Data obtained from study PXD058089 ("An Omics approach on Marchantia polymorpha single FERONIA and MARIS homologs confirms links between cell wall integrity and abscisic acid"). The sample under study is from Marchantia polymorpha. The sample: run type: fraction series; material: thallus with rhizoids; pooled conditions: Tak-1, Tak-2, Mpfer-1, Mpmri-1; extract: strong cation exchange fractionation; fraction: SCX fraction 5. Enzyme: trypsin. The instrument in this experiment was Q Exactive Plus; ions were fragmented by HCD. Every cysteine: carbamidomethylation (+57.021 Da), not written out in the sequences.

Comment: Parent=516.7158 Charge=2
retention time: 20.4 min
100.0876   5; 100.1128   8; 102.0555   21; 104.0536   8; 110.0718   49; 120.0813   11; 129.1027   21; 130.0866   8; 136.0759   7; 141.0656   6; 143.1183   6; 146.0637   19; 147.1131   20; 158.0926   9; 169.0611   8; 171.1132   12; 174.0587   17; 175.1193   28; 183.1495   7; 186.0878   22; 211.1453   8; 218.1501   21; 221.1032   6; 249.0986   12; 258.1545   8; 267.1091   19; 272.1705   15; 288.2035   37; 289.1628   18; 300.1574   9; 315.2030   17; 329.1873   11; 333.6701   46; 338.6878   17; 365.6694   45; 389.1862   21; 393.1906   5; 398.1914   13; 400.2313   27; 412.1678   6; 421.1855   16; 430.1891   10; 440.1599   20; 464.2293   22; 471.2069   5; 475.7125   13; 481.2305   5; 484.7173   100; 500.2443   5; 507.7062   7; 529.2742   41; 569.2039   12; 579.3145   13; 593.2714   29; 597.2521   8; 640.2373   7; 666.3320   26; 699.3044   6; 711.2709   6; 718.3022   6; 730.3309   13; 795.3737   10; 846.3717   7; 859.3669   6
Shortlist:
  [+42.0106]-MEHEAAM[+15.9949]R (confidence 99%)
Modifications: acetylation on the N-terminus and oxidation on M7
Calculated monoisotopic mass: 1031.4165 Da
Error: +0.6 ppm
Bond coverage: 7 of 7
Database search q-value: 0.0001
Measured neutral mass: 1031.417 Da
Peak identities:
100.0876   5 (unassigned); 100.1128   8 (unassigned); 102.0555   21 (imm. E); 104.0536   8 (imm. M); 110.0718   49 (imm. H); 120.0813   11 (unassigned); 129.1027   21 (unassigned); 130.0866   8 (unassigned); 136.0759   7 (unassigned); 141.0656   6 (unassigned); 143.1183   6 (unassigned); 146.0637   19 (a1); 147.1131   20 (unassigned); 158.0926   9 (y1-NH3); 169.0611   8 (unassigned); 171.1132   12 (unassigned); 174.0587   17 (b1); 175.1193   28 (y1); 183.1495   7 (unassigned); 186.0878   22 (unassigned); 211.1453   8 (unassigned); 218.1501   21 (unassigned); 221.1032   6 (unassigned); 249.0986   12 (unassigned); 258.1545   8 (y2-CH4SO); 267.1091   19 (unassigned); 272.1705   15 (unassigned); 288.2035   37 (unassigned); 289.1628   18 (unassigned); 300.1574   9 (unassigned); 315.2030   17 (unassigned); 329.1873   11 (unassigned); 333.6701   46 (y6-CH4SO²⁺); 338.6878   17 (unassigned); 365.6694   45 (y6²⁺); 389.1862   21 (unassigned); 393.1906   5 (y3); 398.1914   13 (y7-CH4SO²⁺); 400.2313   27 (y4-CH4SO); 412.1678   6 (a3); 421.1855   16 (y7-H2O²⁺); 430.1891   10 (y7²⁺); 440.1599   20 (b3); 464.2293   22 (y4); 471.2069   5 (unassigned); 475.7125   13 (unassigned); 481.2305   5 (unassigned); 484.7173   100 (prec-CH4SO²⁺); 500.2443   5 (unassigned); 507.7062   7 (prec-H2O²⁺); 529.2742   41 (y5-CH4SO); 569.2039   12 (b4); 579.3145   13 (unassigned); 593.2714   29 (y5); 597.2521   8 (unassigned); 640.2373   7 (b5); 666.3320   26 (y6-CH4SO); 699.3044   6 (unassigned); 711.2709   6 (b6); 718.3022   6 (unassigned); 730.3309   13 (y6); 795.3737   10 (y7-CH4SO); 846.3717   7 (unassigned); 859.3669   6 (y7)